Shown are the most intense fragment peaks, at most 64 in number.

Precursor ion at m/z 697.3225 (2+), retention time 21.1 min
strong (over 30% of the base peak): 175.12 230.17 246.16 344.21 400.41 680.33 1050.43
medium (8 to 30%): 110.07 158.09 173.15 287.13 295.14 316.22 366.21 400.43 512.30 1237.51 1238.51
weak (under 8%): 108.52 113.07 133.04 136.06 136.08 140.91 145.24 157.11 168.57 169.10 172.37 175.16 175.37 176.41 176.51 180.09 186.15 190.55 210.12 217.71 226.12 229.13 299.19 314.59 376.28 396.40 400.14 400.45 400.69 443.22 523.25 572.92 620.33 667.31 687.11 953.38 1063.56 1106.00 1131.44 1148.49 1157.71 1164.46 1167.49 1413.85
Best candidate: (tmt)-NPAMC(cam)SEEAR (prob. 0.95)
Modifications: a TMT 6/10/11-plex tag on the N-terminus and carbamidomethylation on C5 | Formula: C52[13C]4H93N16[15N]O20S2 | Calculated mass: 1392.6329 Da | Precursor error: -1.7 ppm | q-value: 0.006 | Neutral mass: 1392.630 Da | Residues the ladder does not order: M4-E8
Peak labels: 175.12: y1, 246.16: y2, 953.38: y8, 1050.43: y9, 344.21: b1, 512.30: b3, 1148.49: b8, 157.11: y1-H2O, 158.09: y1-NH3, 229.13: y2-NH3, 287.13: y5-H2O(2+), 316.22: a1, 169.10: internal PA, 133.04: immonium C(cam), 230.17: tag ion

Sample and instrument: In terms of species, the sample is from Rattus norvegicus. Thermal proteome profiling is applied to tissues from animals dosed with the histone deacetylase inhibitor panobinostat, and to whole blood, to map proteome-wide thermal stability and organ-specific target and off-target engagement. Samples heated across a temperature range are multiplexed with TMT10 labels, so each run holds several temperature points. Proteins were cut into peptides with trypsin. These are HCD spectra acquired on Q Exactive.